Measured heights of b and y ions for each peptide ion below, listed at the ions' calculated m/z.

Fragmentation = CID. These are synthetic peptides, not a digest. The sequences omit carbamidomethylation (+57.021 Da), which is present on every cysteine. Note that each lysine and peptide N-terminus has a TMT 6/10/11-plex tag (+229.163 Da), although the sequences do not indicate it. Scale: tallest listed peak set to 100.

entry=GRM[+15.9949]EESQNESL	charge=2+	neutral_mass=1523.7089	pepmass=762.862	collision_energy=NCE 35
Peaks
1306.59/3 [b9]
1063.50/5 [b7]
848.41/13 [b5]
719.37/13 [b4]
697.31/54 [b10^2+]
677.31/8 [y6]
653.80/100 [b9^2+]
590.33/8 [b3]
589.28/18 [b8^2+]
532.26/5 [b7^2+]
462.22/3 [y4]
443.29/5 [b2]
424.71/5 [b5^2+]

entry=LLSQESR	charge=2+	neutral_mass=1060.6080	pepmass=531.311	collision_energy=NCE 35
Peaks
887.50/16 [b6]
800.47/100 [b5]
719.37/24 [y6]
671.43/16 [b4]
606.28/11 [y5]
543.37/7 [b3]
519.25/4 [y4]
456.34/16 [b2]
391.19/2 [y3]
343.25/16 [b1]
262.15/67 [y2]
175.12/8 [y1]

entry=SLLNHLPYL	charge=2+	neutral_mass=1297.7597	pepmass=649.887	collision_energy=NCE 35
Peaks
907.56/100 [b6]
794.47/16 [b5]
657.41/8 [b4]
584.34/14 [b8^2+]
543.37/2 [b3]
505.30/5 [y4]
502.81/4 [b7^2+]
454.28/19 [b6^2+]
397.74/16 [b5^2+]
392.22/46 [y3]
295.17/5 [y2]

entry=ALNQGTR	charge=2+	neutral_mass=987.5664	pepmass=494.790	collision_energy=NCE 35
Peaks
814.46/100 [b6]
713.41/60 [b5]
688.37/51 [y6]
656.39/69 [b4]
575.29/34 [y5]
528.33/57 [b3]
461.25/51 [y4]
414.29/51 [b2]
344.69/20 [y6^2+]
333.19/11 [y3]
301.21/57 [b1]
288.15/9 [y5^2+]
276.17/9 [y2]
231.13/9 [y4^2+]
175.12/80 [y1]

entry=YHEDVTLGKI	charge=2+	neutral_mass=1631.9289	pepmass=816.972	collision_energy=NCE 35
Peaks
1240.71/33 [y9]
1144.58/5 [b8]
1103.65/24 [y8]
1087.56/13 [b7]
974.48/40 [b6]
873.43/20 [b5]
859.58/69 [y6]
774.36/88 [b4]
760.51/100 [y5]
751.42/59 [b9^2+]
659.34/42 [b3]
620.86/11 [y9^2+]
546.38/32 [y3]
544.28/3 [b7^2+]
530.29/19 [b2]
489.36/8 [y2]
430.29/2 [y6^2+]
393.23/26 [b1]

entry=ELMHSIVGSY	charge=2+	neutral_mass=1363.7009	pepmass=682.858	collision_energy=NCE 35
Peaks
1096.60/2 [b8]
1039.58/6 [b7]
1006.50/1 [y9]
940.51/29 [b6]
893.42/2 [y8]
827.43/13 [b5]
762.38/4 [y7]
740.40/17 [b4]
625.32/6 [y6]
603.34/24 [b3]
592.32/100 [b9^2+]
548.80/57 [b8^2+]
538.29/4 [y5]
520.29/74 [b7^2+]
503.75/2 [y9^2+]
472.30/7 [b2]
470.76/71 [b6^2+]
425.20/12 [y4]
414.22/46 [b5^2+]
359.21/4 [b1]
326.13/3 [y3]
269.11/5 [y2]

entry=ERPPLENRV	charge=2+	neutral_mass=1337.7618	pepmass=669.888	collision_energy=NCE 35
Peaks
1065.59/4 [b7]
980.56/3 [y8]
951.55/48 [b6]
824.46/31 [y7]
822.50/4 [b5]
727.41/2 [y6]
630.36/100 [y5]
612.37/19 [b3]
611.35/99 [b8^2+]
533.30/4 [b7^2+]
515.31/22 [b2]
490.79/19 [y8^2+]
476.28/3 [b6^2+]
412.73/1 [y7^2+]
411.76/1 [b5^2+]
388.23/35 [y3]
359.21/7 [b1]
274.19/2 [y2]

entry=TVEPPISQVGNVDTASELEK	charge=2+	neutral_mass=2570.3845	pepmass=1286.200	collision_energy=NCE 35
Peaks
1954.00/3 [b17]
1916.02/5 [y16]
1824.95/1 [b16]
1818.96/2 [y15]
1737.92/6 [b15]
1705.88/25 [y14]
1666.88/3 [b14]
1618.85/5 [y13]
1565.84/29 [b13]
1490.79/16 [y12]
1450.81/13 [b12]
1391.72/36 [y11]
1351.74/7 [b11]
1334.70/6 [y10]
1237.70/6 [b10]
1220.66/10 [y9]
1180.68/21 [b9]
1121.59/26 [y8]
1081.61/11 [b8]
1007.04/100 [y17^2+]
1006.56/84 [y7]
958.51/1 [y16^2+]
953.55/8 [b7]
909.99/1 [y15^2+]
905.51/6 [y6]
866.52/16 [b6]
834.48/15 [y5]
753.43/2 [b5]
747.45/5 [y4]
745.90/1 [y12^2+]
656.38/7 [b4]
618.40/12 [y3]
559.33/72 [b3]
505.32/8 [y2]
430.29/13 [b2]
376.28/7 [y1]

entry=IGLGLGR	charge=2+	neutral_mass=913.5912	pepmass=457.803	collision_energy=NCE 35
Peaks
740.49/60 [b6]
683.47/70 [b5]
572.35/100 [y6]
570.38/70 [b4]
515.33/10 [y5]
513.36/32 [b3]
402.25/17 [y4]
400.28/19 [b2]
345.22/4 [y3]
343.25/35 [b1]
232.14/4 [y2]
175.12/26 [y1]

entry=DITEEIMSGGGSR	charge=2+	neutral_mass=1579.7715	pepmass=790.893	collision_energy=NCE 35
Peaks
1406.67/16 [b12]
1319.64/8 [b11]
1262.61/10 [b10]
1236.59/62 [y12]
1205.59/10 [b9]
1148.57/19 [b8]
1123.50/95 [y11]
1061.54/48 [b7]
1022.46/35 [y10]
930.50/76 [b6]
893.41/60 [y9]
817.41/97 [b5]
764.37/83 [y8]
688.37/67 [b4]
651.29/41 [y7]
618.80/5 [y12^2+]
559.33/30 [b3]
520.25/27 [y6]
458.28/48 [b2]
447.21/2 [y9^2+]
433.22/13 [y5]
376.19/13 [y4]
345.20/100 [b1]

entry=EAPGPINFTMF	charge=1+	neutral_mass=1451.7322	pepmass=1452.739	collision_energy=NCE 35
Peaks
1287.66/60 [b10]
1156.62/45 [b9]
1094.53/41 [y10]
1055.57/39 [b8]
1023.50/100 [y9]
926.44/4 [y8]
908.50/27 [b7]
869.42/5 [y7]
794.46/23 [b6]
681.38/5 [b5]
584.32/9 [b4]
527.30/1 [b3]
430.25/8 [b2]

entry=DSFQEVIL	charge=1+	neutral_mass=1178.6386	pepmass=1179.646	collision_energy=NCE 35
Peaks
1048.55/86 [b7]
935.47/100 [b6]
836.40/76 [b5]
835.46/1 [y7]
707.36/18 [b4]
579.30/7 [b3]
432.23/2 [b2]
345.20/2 [b1]

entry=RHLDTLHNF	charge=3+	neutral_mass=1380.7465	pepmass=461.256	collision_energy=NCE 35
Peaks
631.32/4 [y5]
608.84/32 [b8^2+]
551.82/100 [b7^2+]
530.27/4 [y4]
483.29/17 [b6^2+]
430.22/4 [y7^2+]
426.75/4 [b5^2+]
417.19/6 [y3]
386.27/4 [b1]
376.22/21 [b4^2+]
280.13/11 [y2]
262.17/2 [b2^2+]
166.09/6 [y1]

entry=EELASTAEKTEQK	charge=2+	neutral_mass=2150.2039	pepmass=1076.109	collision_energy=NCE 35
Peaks
1793.01/15 [y12]
1775.94/31 [b12]
1663.96/28 [y11]
1647.88/42 [b11]
1550.88/54 [y10]
1518.84/15 [b10]
1479.84/82 [y9]
1417.79/41 [b9]
1392.81/50 [y8]
1291.76/66 [y7]
1220.73/53 [y6]
1091.68/74 [y5]
1060.54/43 [b8]
931.49/23 [b7]
897.01/100 [y12^2+]
888.47/53 [b12^2+]
860.46/24 [b6]
832.49/62 [y11^2+]
824.45/47 [b11^2+]
775.94/26 [y10^2+]
759.92/16 [b10^2+]
759.41/39 [b5]
740.42/27 [y9^2+]
734.42/47 [y4]
709.40/11 [b9^2+]
696.91/14 [y8^2+]
672.38/76 [b4]
646.38/5 [y7^2+]
633.38/22 [y3]
610.87/5 [y6^2+]
601.34/77 [b3]
504.33/41 [y2]
488.26/82 [b2]
376.28/31 [y1]
359.21/23 [b1]